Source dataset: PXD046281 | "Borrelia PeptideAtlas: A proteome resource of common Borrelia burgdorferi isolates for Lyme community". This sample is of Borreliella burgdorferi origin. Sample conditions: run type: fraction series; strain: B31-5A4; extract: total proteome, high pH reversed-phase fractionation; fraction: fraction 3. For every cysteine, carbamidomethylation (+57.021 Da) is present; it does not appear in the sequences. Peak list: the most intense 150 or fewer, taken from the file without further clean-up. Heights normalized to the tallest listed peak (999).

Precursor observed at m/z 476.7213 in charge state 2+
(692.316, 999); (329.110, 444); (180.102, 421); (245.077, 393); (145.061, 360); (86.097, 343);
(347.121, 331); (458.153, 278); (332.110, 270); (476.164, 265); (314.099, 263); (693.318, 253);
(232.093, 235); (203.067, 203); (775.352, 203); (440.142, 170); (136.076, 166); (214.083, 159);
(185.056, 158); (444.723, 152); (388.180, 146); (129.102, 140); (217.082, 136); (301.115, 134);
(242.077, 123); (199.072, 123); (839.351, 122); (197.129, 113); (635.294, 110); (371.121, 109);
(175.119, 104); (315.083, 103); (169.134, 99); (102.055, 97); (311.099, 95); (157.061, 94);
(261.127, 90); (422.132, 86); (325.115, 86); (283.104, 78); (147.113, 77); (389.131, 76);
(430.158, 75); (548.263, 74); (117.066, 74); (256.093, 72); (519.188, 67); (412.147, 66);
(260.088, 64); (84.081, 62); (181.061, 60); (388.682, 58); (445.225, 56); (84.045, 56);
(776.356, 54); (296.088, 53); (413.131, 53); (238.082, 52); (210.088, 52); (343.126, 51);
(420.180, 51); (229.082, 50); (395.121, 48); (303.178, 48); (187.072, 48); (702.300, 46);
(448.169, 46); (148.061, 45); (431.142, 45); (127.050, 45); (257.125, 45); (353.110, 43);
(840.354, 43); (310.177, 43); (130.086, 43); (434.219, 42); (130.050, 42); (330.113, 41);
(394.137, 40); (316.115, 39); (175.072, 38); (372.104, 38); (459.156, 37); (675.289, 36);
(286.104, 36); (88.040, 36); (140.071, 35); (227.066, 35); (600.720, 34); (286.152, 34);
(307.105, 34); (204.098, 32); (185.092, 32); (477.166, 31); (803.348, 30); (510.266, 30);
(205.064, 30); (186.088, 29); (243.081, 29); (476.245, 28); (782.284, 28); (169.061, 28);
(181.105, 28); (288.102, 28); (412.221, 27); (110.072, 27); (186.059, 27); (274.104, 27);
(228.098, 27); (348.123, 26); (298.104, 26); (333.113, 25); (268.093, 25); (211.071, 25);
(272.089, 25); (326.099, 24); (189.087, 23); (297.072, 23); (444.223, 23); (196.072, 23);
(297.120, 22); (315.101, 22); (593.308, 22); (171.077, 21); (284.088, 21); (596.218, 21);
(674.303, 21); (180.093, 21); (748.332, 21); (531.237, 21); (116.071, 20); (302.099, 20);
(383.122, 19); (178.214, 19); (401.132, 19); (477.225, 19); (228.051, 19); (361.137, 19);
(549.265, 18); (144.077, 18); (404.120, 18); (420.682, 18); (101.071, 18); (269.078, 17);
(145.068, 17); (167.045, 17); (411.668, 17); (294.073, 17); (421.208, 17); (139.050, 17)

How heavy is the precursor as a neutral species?
Subtract 1.00728 from the m/z and multiply the result by 2: 951.428 Da.

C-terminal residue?
R = arginine.

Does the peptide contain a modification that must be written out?
Yes, namely oxidation on M2.

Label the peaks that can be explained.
[(175.119, "y1 +R"), (303.178, "y2 +Q"), (434.219, "y3 +M"), (548.263, "y4 +N"), (635.294, "y5 +S"), (692.316, "y6 +G"), (839.351, "y7 +M(ox)"), (420.180, "y7 2+"), (261.127, "b2 +LM(ox)"), (286.152, "y2-NH3"), (531.237, "y4-NH3"), (674.303, "y6-H2O"), (675.289, "y6-NH3"), (775.352, "y7-CH4SO"), (388.180, "y7-CH4SO 2+"), (411.668, "y7-NH3 2+"), (197.129, "b2-CH4SO"), (444.723, "prec-CH4SO 2+"), (84.045, "imm. Q-NH3"), (86.097, "imm. L/I"), (101.071, "imm. Q"), (388.682, "y7-CH4SO 2+ M+1"), (420.682, "y7 2+ M+1"), (445.225, "prec-CH4SO 2+ M+1"), (549.265, "y4 M+1"), (693.318, "y6 M+1"), (776.356, "y7-CH4SO M+1"), (840.354, "y7 M+1")]

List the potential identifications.
1) LM(ox)GSNMQR - very strong

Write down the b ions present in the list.
b2.

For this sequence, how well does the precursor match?
Error in ppm: +1.5 (calculated m/z 476.7206).

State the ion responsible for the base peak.
m/z 692.316 is y6: the last 6 residues (GSNMQR), charge 1+.